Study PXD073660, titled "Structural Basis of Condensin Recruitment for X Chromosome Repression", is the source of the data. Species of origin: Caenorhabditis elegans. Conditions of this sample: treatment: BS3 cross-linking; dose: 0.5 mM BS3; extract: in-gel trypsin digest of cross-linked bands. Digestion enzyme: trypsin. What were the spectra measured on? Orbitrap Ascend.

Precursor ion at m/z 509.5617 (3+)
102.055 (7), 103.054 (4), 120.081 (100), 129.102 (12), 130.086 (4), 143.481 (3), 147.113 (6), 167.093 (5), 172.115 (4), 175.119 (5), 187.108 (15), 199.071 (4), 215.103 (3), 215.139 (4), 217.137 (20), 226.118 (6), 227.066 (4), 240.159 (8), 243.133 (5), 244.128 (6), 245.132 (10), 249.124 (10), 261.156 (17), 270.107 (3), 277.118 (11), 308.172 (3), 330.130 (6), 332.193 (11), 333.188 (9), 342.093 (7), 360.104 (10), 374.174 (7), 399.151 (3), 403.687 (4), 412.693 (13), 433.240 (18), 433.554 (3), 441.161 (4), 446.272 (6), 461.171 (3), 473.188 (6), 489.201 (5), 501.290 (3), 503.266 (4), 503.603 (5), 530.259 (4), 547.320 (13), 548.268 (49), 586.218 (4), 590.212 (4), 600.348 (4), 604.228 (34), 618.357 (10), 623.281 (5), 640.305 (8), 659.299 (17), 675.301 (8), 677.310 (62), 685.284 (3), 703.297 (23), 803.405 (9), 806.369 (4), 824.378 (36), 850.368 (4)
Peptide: MLEDDVFEDTANK [0.99]
Modifications: none
Chemical formula: C64H99N15O26S
Calculated monoisotopic mass: 1525.6606 Da
Error: +1.7 ppm
Share of listed intensity explained: 80%
Backbone bonds with an ion: 11 of 12
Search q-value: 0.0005
Source protein: Chromosome condensation protein dpy-27 (dpy-27, P48996)
Protein positions: 1112-1124
Precursor neutral mass: 1525.663 Da
Residues the ladder does not order: M1-L2
Interpreted peaks: 120.081 is Imm-F; 677.310 is y(6); 548.268 is y(5); 824.378 is y(7); 604.228 is b(5); 703.297 is b(6); 217.137 is a(2); 433.240 is y(4); 659.299 is y(6)-H2O; 261.156 is y(2); 187.108 is int DV-CO; 412.693 is y(7)++; 129.102 is y(1)-H2O; 332.193 is y(3); 277.118 is int FE; 249.124 is int FE-CO; 245.132 is b(2); 360.104 is int EDD; 675.301 is a(6); 342.093 is int EDD-H2O; 374.174 is b(3); 102.055 is Imm-E; 147.113 is y(1); 473.188 is int LEDD; 244.128 is y(2)-NH3; 330.130 is int DDV; 489.201 is b(4); 243.133 is int LE; 806.369 is y(7)-H2O; 586.218 is b(5)-H2O; 215.139 is int LE-CO; 403.687 is y(7)-H2O++; 130.086 is y(1)-NH3; 850.368 is b(7); 530.259 is y(5)-H2O; 685.284 is b(6)-H2O; 215.103 is int DV